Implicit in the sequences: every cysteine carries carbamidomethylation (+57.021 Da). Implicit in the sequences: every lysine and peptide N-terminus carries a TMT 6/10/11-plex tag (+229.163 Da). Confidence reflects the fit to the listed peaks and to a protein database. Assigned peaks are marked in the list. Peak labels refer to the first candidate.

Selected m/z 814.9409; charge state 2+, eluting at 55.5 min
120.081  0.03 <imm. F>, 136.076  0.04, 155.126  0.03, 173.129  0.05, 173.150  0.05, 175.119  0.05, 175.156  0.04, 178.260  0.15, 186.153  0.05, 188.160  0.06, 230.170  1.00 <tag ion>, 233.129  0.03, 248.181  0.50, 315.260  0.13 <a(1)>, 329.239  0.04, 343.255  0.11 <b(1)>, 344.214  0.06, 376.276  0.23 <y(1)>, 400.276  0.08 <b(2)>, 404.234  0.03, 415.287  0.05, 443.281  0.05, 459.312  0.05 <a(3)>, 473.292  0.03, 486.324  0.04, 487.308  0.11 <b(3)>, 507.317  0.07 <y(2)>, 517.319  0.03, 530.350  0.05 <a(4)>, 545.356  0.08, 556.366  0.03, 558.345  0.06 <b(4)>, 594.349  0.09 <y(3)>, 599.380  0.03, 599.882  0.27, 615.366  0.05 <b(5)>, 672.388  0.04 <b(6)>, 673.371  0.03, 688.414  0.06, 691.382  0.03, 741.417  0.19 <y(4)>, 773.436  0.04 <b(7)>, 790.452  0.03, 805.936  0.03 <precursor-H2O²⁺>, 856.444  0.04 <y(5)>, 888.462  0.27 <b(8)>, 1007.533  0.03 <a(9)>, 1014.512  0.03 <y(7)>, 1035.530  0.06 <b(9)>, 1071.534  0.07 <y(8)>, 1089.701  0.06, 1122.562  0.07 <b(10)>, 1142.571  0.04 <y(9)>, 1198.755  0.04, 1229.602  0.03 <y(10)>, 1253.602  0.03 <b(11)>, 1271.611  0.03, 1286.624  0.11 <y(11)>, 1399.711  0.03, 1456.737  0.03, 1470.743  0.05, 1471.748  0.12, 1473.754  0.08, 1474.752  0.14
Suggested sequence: LGSAGGTDFSMK
Posterior probability: 0.99
PTMs: only the fixed ones
Theoretical neutral mass: 1627.8645 Da
Mass error: +1.7 ppm
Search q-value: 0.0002
Order taken from the database: none

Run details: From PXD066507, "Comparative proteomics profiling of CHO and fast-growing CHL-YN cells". Species sampled: Cricetulus griseus. Experimental condition: tmt channels: CHO-K1-IgG cells, CHL-YN-IgG cells, lung tissue (triplicates); fraction: 12. Proteolytic enzyme: trypsin. Spectra were recorded on Orbitrap Fusion Lumos using HCD fragmentation.